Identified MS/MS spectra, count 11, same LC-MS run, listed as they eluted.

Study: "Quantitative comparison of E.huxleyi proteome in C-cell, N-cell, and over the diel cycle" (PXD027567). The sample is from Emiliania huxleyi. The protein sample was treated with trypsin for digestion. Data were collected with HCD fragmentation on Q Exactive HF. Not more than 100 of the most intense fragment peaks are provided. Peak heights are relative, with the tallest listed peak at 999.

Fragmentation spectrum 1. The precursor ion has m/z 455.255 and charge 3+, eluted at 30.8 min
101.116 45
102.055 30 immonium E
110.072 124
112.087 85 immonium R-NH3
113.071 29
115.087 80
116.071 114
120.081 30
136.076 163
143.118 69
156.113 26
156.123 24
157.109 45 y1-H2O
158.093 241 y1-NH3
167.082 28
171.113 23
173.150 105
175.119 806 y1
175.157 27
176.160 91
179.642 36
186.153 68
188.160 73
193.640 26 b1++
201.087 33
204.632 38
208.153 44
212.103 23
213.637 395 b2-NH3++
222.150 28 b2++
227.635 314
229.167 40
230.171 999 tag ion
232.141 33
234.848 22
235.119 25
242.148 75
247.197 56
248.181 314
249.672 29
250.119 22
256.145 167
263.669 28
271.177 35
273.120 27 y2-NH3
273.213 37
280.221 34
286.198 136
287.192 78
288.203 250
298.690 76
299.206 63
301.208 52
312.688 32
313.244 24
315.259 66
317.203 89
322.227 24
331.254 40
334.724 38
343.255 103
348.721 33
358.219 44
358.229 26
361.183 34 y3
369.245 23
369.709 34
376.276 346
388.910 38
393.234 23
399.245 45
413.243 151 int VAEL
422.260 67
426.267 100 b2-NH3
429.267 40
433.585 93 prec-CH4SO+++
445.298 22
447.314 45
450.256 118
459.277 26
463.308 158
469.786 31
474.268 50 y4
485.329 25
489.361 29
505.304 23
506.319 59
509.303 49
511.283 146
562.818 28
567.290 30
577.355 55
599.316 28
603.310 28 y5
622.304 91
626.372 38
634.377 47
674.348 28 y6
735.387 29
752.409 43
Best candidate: [+229.1629]-RGM[+15.9949]VAELADR with an M+1 precursor, good
Intensity explained: 37% | Backbone bonds with an ion: 7 of 9

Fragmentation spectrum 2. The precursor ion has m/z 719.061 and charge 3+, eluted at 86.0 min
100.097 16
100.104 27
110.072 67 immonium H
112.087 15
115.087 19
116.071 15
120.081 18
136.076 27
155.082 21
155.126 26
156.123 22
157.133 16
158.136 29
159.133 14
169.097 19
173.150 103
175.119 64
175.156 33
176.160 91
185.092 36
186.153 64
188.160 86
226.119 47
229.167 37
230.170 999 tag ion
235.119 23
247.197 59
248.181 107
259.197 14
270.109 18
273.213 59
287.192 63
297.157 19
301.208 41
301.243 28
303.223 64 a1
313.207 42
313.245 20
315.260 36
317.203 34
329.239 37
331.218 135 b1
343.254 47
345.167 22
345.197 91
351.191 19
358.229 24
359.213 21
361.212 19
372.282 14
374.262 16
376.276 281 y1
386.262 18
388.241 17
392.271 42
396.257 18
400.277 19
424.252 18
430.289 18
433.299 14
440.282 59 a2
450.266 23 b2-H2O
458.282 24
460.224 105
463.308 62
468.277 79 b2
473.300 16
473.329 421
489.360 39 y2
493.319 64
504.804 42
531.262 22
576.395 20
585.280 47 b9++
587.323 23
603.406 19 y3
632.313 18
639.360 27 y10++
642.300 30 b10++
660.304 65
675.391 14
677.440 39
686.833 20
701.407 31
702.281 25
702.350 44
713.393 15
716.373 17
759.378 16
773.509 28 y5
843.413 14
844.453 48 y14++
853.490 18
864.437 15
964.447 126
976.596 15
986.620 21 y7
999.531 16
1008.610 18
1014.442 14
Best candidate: [+229.1629]-THPQANPGDNVGLNIK[+229.1629] + a sodium ion in place of a proton (+21.982 Da) (site open), good

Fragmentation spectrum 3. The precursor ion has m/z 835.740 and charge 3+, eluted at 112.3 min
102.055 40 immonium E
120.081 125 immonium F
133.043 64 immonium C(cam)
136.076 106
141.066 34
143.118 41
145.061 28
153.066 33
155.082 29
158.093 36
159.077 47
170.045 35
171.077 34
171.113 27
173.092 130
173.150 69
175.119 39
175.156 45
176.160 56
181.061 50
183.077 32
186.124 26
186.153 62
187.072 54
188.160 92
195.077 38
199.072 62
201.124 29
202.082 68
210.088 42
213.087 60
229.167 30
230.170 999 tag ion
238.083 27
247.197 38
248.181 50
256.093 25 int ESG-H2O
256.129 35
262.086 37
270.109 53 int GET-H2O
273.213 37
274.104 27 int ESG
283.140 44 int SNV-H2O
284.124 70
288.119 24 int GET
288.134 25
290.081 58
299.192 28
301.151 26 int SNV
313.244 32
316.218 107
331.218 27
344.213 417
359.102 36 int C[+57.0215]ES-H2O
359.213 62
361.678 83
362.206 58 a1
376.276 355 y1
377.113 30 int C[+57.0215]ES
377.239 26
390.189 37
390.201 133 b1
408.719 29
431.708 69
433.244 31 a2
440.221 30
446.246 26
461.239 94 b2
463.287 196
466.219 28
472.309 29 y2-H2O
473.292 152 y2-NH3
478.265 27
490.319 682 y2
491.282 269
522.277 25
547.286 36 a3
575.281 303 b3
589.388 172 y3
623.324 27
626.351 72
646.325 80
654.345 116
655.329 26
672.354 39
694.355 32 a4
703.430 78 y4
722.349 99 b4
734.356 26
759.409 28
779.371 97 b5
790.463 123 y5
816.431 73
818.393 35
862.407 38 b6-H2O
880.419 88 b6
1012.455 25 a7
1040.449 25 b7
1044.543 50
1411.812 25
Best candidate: [+229.1629]-C[+57.0215]ANFGTC[+57.0215]ESGETGLSNVNK[+229.1629] with an M+2 precursor, firm
Intensity explained: 51% | Backbone bonds with an ion: 12 of 18

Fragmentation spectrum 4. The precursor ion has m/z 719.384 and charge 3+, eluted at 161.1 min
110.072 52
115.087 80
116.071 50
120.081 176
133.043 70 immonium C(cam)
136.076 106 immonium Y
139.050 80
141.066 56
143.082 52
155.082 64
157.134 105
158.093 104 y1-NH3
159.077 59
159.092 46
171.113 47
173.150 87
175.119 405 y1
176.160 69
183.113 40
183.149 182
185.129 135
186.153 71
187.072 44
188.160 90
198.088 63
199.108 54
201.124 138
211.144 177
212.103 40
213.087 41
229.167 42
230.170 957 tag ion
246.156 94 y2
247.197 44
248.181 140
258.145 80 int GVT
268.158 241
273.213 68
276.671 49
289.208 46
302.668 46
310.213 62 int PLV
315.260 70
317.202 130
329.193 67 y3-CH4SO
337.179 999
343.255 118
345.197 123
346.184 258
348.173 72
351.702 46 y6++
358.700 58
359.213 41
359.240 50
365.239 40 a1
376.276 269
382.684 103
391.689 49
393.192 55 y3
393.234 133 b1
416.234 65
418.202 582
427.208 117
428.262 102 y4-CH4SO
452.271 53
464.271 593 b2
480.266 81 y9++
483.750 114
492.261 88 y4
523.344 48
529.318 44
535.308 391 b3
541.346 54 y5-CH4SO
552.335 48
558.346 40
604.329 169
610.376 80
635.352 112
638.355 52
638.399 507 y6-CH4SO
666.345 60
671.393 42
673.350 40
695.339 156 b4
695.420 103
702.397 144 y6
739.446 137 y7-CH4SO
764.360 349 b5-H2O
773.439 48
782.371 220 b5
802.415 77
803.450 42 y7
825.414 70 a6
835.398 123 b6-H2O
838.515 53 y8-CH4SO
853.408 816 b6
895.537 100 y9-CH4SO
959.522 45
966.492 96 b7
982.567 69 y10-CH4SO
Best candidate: [+229.1629]-YAAC[+57.0215]SAIAASGVTPLVM[+15.9949]AR with an M+2 precursor, firm
Intensity explained: 48% | Backbone bonds with an ion: 14 of 18

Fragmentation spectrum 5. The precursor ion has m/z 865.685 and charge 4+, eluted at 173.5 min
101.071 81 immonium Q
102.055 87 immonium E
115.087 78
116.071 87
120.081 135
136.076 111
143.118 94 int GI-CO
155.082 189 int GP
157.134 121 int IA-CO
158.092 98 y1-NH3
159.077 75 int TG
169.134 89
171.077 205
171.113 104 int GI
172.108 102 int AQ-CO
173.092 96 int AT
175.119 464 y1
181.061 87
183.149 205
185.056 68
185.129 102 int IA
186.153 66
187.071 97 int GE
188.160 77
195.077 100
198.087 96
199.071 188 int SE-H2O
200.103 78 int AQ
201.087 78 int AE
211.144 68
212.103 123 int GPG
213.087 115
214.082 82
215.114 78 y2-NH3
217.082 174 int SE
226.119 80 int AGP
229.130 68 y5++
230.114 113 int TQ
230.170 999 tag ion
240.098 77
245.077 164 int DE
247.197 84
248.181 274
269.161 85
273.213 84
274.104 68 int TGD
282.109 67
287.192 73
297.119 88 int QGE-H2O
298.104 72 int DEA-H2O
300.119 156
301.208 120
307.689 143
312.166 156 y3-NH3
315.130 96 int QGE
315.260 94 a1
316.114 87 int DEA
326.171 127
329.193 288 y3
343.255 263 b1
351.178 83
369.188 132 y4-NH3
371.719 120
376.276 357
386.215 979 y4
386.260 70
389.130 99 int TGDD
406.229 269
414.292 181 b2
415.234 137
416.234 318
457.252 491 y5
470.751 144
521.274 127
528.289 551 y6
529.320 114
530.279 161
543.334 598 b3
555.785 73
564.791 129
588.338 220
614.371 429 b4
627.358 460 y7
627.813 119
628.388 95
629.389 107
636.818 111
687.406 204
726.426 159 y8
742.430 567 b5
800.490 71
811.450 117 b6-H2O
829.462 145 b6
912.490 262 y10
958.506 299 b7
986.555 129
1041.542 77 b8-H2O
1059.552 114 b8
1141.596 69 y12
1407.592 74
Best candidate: [+229.1629]-LAEAQSETSSGIALATGDDEAATQGEVVAAGPGR with an M+1 precursor, firm
Intensity explained: 64% | Backbone bonds with an ion: 17 of 33

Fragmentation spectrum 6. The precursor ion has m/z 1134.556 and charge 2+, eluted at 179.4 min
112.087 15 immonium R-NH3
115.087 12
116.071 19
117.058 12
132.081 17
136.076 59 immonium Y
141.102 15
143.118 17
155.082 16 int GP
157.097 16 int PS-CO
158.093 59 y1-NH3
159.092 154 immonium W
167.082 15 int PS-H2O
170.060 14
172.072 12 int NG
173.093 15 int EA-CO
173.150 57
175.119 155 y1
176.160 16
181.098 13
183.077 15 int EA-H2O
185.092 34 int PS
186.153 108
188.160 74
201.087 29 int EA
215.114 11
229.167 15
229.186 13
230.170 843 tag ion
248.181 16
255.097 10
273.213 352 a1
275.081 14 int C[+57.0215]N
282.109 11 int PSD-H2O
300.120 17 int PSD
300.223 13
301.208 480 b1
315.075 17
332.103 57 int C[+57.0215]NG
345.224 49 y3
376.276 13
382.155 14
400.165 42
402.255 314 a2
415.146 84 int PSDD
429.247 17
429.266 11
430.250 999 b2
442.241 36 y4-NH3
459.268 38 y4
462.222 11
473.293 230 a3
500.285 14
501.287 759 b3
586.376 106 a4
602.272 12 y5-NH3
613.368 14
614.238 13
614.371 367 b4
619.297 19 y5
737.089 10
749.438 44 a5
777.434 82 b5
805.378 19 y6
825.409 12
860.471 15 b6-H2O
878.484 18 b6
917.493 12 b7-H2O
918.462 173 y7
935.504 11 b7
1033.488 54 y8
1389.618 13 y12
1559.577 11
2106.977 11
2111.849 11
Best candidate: [+229.1629]-AEALYTGPSDDIWC[+57.0215]NGIR with an M+1 precursor, firm
Intensity explained: 90% | Backbone bonds with an ion: 14 of 17

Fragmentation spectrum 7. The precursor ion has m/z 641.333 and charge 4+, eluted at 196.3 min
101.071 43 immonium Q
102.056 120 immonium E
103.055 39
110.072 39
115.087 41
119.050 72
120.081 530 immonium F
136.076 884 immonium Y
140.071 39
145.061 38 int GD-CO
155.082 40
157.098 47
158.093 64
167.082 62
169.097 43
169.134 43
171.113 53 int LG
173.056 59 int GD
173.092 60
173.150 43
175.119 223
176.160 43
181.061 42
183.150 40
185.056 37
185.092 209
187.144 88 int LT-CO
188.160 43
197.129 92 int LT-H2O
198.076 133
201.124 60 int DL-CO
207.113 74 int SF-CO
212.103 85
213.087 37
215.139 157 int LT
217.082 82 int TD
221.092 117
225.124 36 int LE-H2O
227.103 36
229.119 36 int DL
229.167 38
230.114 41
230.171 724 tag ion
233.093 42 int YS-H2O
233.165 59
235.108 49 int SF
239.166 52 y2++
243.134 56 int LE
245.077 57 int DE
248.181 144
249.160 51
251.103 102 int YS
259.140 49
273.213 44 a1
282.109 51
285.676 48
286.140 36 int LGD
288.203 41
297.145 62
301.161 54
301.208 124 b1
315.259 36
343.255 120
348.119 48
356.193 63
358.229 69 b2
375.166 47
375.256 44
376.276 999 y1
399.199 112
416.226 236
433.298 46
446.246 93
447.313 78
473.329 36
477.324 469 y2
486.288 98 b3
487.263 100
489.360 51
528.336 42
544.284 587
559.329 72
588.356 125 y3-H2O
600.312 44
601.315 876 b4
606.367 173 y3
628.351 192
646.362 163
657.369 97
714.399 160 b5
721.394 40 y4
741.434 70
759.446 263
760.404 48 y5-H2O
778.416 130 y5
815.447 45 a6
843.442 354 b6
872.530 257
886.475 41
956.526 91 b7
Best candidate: [+229.1629]-AGQDLELTTDYSFLGDETK[+229.1629] with an M+1 precursor, firm
Intensity explained: 58% | Backbone bonds with an ion: 12 of 18

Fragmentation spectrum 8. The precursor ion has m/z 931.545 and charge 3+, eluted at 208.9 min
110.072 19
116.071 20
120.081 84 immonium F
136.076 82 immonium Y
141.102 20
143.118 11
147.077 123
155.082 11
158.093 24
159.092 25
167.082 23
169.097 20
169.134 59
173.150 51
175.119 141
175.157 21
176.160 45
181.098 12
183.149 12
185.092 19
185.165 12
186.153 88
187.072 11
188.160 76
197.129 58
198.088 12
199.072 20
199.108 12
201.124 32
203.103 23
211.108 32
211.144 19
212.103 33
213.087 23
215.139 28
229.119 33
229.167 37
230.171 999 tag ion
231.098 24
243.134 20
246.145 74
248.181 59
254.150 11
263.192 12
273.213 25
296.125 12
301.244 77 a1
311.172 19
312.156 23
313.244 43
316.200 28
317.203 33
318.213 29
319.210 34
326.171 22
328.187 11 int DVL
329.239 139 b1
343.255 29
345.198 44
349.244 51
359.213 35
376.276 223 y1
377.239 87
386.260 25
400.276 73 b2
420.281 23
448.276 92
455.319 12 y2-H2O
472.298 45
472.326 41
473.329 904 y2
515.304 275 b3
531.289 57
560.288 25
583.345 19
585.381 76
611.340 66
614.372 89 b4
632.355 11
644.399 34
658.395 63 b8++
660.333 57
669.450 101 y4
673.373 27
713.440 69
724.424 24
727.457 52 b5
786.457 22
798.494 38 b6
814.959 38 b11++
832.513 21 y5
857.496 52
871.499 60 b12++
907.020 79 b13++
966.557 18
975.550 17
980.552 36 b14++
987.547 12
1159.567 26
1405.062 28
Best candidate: [+229.1629]-VADVLAC[+57.0215]K[+229.1629]PSELAFYPVPK[+229.1629] with an M+1 precursor, firm
Intensity explained: 55% | Backbone bonds with an ion: 14 of 18

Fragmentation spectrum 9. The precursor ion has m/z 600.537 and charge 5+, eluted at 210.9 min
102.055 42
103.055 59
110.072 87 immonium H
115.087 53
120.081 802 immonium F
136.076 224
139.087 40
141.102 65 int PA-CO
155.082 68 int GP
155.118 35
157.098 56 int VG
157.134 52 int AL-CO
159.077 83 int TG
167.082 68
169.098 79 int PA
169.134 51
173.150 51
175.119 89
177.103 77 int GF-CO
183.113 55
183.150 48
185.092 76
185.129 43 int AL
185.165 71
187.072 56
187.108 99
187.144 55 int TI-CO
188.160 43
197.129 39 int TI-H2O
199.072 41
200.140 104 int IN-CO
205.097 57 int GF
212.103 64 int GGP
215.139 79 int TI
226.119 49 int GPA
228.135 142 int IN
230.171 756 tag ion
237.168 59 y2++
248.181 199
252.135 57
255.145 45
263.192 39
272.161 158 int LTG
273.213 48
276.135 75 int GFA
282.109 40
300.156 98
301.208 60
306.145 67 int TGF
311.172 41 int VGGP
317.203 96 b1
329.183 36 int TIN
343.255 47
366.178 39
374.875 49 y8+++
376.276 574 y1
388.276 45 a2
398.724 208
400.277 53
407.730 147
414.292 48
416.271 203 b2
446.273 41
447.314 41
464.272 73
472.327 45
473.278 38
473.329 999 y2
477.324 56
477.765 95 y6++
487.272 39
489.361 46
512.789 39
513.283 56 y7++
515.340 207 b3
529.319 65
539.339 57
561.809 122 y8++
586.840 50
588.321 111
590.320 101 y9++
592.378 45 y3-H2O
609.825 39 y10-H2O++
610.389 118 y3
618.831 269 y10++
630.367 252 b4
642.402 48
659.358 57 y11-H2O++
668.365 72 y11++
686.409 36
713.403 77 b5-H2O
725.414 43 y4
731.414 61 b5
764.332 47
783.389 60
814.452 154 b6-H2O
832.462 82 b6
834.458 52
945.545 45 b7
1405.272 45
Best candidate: [+229.1629]-SVVDTTINLTGFALVGGPATQDHPK[+229.1629] with an M+2 precursor, firm
Intensity explained: 68% | Backbone bonds with an ion: 17 of 24

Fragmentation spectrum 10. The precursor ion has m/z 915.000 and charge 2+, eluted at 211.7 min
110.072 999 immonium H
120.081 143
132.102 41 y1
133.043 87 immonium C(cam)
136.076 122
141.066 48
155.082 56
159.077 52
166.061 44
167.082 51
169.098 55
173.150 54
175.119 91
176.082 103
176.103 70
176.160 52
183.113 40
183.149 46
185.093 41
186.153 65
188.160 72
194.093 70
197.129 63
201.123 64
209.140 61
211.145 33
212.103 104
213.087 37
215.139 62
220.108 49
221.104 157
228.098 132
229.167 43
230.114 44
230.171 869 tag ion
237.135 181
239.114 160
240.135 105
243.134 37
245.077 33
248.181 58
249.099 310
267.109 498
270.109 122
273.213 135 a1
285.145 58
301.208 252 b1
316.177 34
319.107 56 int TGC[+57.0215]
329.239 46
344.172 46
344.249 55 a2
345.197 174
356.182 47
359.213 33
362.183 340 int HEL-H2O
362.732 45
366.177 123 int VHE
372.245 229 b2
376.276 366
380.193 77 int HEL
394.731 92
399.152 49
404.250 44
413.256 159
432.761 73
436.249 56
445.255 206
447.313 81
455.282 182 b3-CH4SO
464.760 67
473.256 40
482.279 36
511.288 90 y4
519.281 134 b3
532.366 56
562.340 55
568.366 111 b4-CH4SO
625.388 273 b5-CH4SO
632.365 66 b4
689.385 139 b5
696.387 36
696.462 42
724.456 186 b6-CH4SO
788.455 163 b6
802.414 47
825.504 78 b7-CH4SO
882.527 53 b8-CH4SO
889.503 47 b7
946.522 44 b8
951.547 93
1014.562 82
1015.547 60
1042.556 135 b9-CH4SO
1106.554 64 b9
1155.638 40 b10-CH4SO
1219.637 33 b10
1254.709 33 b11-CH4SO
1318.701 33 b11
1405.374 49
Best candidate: [+229.1629]-AAM[+15.9949]LGVTGC[+57.0215]LVHELL, firm
Intensity explained: 47% | Backbone bonds with an ion: 12 of 14

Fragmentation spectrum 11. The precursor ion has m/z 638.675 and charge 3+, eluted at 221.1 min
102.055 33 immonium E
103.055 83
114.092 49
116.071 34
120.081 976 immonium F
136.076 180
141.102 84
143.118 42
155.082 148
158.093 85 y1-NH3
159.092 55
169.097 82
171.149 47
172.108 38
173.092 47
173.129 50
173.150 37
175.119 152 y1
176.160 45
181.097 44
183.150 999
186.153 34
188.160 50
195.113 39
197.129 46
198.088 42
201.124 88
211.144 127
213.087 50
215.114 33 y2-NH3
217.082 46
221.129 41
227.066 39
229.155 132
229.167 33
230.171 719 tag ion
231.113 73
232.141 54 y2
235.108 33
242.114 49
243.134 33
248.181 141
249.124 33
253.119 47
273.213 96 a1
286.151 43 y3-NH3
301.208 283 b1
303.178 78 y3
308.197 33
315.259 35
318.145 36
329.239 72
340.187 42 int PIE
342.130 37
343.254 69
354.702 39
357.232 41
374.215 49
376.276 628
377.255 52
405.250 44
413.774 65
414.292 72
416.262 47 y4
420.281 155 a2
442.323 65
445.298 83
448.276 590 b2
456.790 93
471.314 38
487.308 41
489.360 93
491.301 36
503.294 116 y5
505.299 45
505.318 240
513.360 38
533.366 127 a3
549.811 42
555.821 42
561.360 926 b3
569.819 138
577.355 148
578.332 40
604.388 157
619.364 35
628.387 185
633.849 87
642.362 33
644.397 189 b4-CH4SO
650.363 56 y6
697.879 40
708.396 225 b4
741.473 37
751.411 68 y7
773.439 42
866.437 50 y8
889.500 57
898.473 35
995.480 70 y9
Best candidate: [+229.1629]-AFLM[+15.9949]PIEDTFSIAGR with an M+1 precursor, firm
Intensity explained: 45% | Backbone bonds with an ion: 13 of 14